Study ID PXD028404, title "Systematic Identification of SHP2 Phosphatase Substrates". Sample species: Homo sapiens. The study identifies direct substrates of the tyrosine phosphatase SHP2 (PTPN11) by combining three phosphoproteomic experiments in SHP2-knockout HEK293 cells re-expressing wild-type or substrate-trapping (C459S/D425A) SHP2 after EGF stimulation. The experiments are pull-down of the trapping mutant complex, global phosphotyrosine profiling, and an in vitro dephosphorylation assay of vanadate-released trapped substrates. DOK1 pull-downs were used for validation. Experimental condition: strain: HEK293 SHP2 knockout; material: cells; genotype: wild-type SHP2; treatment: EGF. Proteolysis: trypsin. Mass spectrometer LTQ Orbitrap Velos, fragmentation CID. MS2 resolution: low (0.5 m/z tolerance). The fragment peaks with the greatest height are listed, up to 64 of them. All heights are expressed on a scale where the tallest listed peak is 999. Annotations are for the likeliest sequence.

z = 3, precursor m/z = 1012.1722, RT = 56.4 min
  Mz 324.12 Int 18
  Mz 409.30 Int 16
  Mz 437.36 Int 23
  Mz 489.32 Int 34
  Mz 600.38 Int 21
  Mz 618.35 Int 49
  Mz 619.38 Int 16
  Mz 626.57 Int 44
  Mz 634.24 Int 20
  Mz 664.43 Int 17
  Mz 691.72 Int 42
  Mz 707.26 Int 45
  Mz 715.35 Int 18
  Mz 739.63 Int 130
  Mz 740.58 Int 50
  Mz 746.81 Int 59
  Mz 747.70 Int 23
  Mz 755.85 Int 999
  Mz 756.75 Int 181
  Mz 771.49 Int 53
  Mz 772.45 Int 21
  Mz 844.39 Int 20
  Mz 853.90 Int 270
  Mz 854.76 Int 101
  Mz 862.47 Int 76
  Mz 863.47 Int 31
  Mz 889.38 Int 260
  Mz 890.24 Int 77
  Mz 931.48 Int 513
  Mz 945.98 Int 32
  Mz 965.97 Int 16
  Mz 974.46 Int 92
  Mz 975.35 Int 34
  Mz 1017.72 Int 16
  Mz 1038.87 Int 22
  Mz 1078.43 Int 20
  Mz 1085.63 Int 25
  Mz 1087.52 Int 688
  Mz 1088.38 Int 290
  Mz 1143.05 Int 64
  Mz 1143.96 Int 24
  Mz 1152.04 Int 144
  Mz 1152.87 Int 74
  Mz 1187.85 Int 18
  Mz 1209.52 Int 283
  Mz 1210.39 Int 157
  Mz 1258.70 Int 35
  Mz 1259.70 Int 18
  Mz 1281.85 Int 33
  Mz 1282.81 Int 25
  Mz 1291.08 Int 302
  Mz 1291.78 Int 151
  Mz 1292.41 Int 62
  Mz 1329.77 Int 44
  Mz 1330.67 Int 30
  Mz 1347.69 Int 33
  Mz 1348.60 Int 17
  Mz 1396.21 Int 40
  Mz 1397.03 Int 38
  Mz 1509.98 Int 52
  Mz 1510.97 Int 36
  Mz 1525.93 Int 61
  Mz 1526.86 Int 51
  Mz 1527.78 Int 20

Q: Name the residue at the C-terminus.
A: Lysine, symbol K.

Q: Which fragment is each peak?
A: 626.57 [y5] | 739.63 [y6] | 1017.72 [y8] | 1187.85 [y10] | 707.26 [y12²⁺] | 1509.98 [y13] | 755.85 [y13²⁺] | 853.90 [y15²⁺] | 889.38 [y16²⁺] | 945.98 [y17²⁺] | 974.46 [y18²⁺] | 1038.87 [y19²⁺] | 1087.52 [y20²⁺] | 1152.04 [y21²⁺] | 1209.52 [y22²⁺] | 1291.08 [y23²⁺] | 1347.69 [y24²⁺] | 618.35 [b5] | 862.47 [b7] | 1258.70 [b11] | 1329.77 [b12] | 1525.93 [b14] | 1281.85 [y23-H2O²⁺] | 437.36 [b4-H2O] | 600.38 [b5-H2O] | 619.38 [b5 iso1] | 740.58 [y6 iso1] | 863.47 [b7 iso1] | 1259.70 [b11 iso1] | 1330.67 [b12 iso1] | 1510.97 [y13 iso1] | 1526.86 [b14 iso1]

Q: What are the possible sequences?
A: EDPIYDEPEGLAPVPPQGLYDLPREPK, probability 99%

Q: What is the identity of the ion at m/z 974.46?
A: That's y18²⁺ at m/z 974.46, in other words the last 18 residues (GLAPVPPQGLYDLPREPK), charge 2+.